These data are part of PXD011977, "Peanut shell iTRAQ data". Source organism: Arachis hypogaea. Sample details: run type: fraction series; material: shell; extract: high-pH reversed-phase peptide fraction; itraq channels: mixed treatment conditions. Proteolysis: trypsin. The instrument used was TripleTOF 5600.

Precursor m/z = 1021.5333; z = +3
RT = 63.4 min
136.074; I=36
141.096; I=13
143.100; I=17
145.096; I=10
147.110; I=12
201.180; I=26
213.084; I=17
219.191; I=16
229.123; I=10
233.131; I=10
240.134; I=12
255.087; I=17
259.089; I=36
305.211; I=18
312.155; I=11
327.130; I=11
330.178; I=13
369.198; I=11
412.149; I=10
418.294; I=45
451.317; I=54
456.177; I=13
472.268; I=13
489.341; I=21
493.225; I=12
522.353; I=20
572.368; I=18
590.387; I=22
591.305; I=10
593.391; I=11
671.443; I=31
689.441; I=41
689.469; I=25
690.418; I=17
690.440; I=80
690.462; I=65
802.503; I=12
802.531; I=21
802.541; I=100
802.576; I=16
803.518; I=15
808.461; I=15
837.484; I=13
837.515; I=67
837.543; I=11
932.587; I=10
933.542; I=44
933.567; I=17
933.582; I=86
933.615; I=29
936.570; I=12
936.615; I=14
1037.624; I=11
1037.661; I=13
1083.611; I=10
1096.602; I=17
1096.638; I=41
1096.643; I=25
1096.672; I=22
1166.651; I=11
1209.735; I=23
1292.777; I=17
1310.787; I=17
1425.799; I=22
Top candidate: (itraq8)-IATVLMYLTDVEEGGETVFPAAK(itraq8) (0.99)
Formula: C125[13C]14H224N30[15N]2O42S; Error: -23.7 ppm; Cleavages seen: 18 of 22; Protein: procollagen-proline 4-dioxygenase (Ahy_Scaffold1g107160, A0A444WUM2); Location: 197-219; Taxon: Arachis hypogaea; Order taken from the database: V11-G15
Fragment assignments:
136.074; I=36 imm. Y
141.096; I=13 ?
143.100; I=17 ?
145.096; I=10 ?
147.110; I=12 ?
201.180; I=26 ?
213.084; I=17 ?
219.191; I=16 ?
229.123; I=10 ?
233.131; I=10 ?
240.134; I=12 int PAA
255.087; I=17 ?
259.089; I=36 int EE
305.211; I=18 intact tag
312.155; I=11 ?
327.130; I=11 ?
330.178; I=13 ?
369.198; I=11 ?
412.149; I=10 ?
418.294; I=45 b1
451.317; I=54 y1
456.177; I=13 ?
472.268; I=13 ?
489.341; I=21 b2
493.225; I=12 int YLTD
522.353; I=20 y2
572.368; I=18 b3-H2O
590.387; I=22 b3
591.305; I=10 ?
593.391; I=11 y3
671.443; I=31 b4-H2O
689.441; I=41 b4
689.469; I=25 ?
690.418; I=17 ?
690.440; I=80 y4
690.462; I=65 ?
802.503; I=12 ?
802.531; I=21 b5
802.541; I=100 ?
802.576; I=16 ?
803.518; I=15 ?
808.461; I=15 ?
837.484; I=13 ?
837.515; I=67 y5
837.543; I=11 ?
932.587; I=10 ?
933.542; I=44 ?
933.567; I=17 b6
933.582; I=86 ?
933.615; I=29 ?
936.570; I=12 y6
936.615; I=14 ?
1037.624; I=11 y7
1037.661; I=13 ?
1083.611; I=10 ?
1096.602; I=17 ?
1096.638; I=41 b7
1096.643; I=25 ?
1096.672; I=22 ?
1166.651; I=11 y8
1209.735; I=23 b8
1292.777; I=17 b9-H2O
1310.787; I=17 b9
1425.799; I=22 b10